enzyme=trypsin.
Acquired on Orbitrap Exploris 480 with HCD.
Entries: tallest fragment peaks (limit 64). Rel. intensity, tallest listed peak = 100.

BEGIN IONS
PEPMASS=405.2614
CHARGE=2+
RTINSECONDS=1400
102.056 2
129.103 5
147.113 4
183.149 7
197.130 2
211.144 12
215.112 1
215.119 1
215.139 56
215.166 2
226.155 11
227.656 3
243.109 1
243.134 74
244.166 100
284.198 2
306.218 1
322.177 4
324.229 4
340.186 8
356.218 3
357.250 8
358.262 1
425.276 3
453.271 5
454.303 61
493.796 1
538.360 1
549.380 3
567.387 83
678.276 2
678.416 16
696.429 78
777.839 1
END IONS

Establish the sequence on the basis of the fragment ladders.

The 2+ precursor at m/z 405.2614 corresponds to a neutral mass of 808.508 Da.

Starting from water plus a proton (19.018), the y series reads from the C-terminus:
y1 147.113: +128.095 = K
y2 244.166: +97.053 = P
y3 357.250: +113.084 = L/I
y4 454.303: +97.053 = P
y5 567.387: +113.084 = L/I
y6 696.429: +129.042 = E
Between the last y ion and the whole peptide (MH+): 113.09 = L/I

b series, read from the N-terminus, starting from a proton (1.007):
b2 243.134: +242.127 = a gap (could be E + L/I, or K + N, in either order)
b3 356.218: +113.084 = L/I
b4 453.271: +97.053 = P
Taking water and the last b ion from MH+ leaves 338.23 = an open gap

Calculated mass 808.506 Da; matched peptide IELPLPK. The ladders do not distinguish L from I.

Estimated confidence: near certain
Peak labels:
m/z 147.113: y1
m/z 244.166: y2
m/z 357.250: y3
m/z 454.303: y4
m/z 227.656: y4^2
m/z 567.387: y5
m/z 284.198: y5^2
m/z 696.429: y6
m/z 243.134: b2
m/z 356.218: b3
m/z 453.271: b4
m/z 129.103: y1-18
m/z 226.155: y2-18
m/z 678.416: y6-18
m/z 215.139: a2
m/z 425.276: a4
m/z 183.149: LP-28 internal
m/z 211.144: LP internal
m/z 322.177: ELP-18 internal
m/z 324.229: LPL internal
m/z 340.186: ELP internal
m/z 102.056: E immonium